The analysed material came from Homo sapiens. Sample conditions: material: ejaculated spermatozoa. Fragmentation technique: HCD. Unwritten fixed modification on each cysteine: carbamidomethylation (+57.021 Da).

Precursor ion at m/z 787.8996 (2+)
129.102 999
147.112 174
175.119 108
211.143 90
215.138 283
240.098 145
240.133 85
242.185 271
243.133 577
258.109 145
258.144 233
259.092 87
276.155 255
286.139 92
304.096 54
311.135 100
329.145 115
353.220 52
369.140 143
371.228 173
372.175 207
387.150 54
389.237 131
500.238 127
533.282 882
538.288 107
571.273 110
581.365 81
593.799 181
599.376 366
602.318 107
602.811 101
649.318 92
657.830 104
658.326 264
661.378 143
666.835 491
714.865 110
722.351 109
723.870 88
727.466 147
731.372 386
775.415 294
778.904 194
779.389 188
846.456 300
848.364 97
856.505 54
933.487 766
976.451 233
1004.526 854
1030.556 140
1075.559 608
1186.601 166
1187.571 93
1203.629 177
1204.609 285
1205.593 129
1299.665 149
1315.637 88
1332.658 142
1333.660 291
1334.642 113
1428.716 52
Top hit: LEEQAASANKPNFR, probability 99%
Modifications: none
Mass error: -0.1 ppm
Backbone bonds with an ion: 10 of 13
Source protein: A-kinase anchor protein 4 (AKAP4, Q5JQC9)
Organism: Homo sapiens
Neutral mass: 1573.785 Da
Explained peaks:
175.119,y1
533.282,y4
661.378,y5
775.415,y6
846.456,y7
933.487,y8
1004.526,y9
1075.559,y10
538.288,y10++
1203.629,y11
602.318,y11++
1332.658,y12
666.835,y12++
243.133,b2
372.175,b3
500.238,b4
571.273,b5
1186.601,y11-NH3
593.799,y11-NH3++
1315.637,y12-NH3
657.830,y12-H2O++
658.326,y12-NH3++
722.351,y13-H2O++
215.138,a2
778.904,p-H2O++
779.389,p-NH3++
240.098,int EQ-H2O
258.109,int EQ
259.092,int EE
311.135,int EQA-H2O
329.145,int EQA
369.140,int EEQ-H2O
387.150,int EEQ